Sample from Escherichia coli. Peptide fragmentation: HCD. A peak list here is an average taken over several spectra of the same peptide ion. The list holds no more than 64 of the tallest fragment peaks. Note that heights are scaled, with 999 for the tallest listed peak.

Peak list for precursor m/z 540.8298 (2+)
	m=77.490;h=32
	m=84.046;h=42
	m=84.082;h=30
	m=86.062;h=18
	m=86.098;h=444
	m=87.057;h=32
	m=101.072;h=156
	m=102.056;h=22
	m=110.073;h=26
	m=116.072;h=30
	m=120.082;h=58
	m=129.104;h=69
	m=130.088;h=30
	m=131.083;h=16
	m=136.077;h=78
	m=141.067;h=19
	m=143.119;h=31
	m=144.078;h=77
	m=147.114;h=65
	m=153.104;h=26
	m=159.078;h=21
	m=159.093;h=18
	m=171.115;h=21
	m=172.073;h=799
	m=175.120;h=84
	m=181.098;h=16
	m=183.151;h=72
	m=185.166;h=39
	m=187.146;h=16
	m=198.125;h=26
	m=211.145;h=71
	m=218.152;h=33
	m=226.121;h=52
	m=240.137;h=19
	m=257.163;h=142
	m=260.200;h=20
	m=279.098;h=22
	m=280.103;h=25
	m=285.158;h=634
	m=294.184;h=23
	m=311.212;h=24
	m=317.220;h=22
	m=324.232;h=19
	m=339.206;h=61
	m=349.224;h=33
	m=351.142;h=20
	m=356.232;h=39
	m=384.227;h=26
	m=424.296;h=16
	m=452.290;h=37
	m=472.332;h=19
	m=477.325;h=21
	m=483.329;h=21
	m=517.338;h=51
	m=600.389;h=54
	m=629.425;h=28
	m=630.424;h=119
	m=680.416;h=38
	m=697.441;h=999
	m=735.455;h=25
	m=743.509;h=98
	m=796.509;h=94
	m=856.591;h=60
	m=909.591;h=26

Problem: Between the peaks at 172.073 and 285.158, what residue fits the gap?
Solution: That is a gap of 113.085, so it matches leucine or isoleucine (L/I) (residue mass 113.084).

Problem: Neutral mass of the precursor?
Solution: It comes to 1079.645 Da, via (m/z − 1.00728) × 2.

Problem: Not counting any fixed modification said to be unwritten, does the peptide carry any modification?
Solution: Yes, this peptide carries carbamidomethylation on the N-terminus.

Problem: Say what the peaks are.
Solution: y1 +R 175.120; y4 +LLA 472.332; y6 +GA 600.389; y7 +P 697.441; y7++ 349.224; y8 +V 796.509; y9 +L 909.591; b2 +(cam)-GG 172.073; b3 +L 285.158; b4 +V 384.227; y7-NH3 680.416; a1 87.057; a2 144.078; a3 257.163; a4 356.232; internal GL-CO 143.119; internal GL 171.115; internal PGA 226.121; internal PGAL 339.206; internal PGALL 452.290; imm L/I 86.098

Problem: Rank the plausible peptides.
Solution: (cam)-GGLVPGALLAR
Confidence: 99%

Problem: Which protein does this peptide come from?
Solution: Xanthine-guanine phosphoribosyltransferase (gpt, P0A9M5), residues 38 to 48.

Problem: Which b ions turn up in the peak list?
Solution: b2, b3 and b4.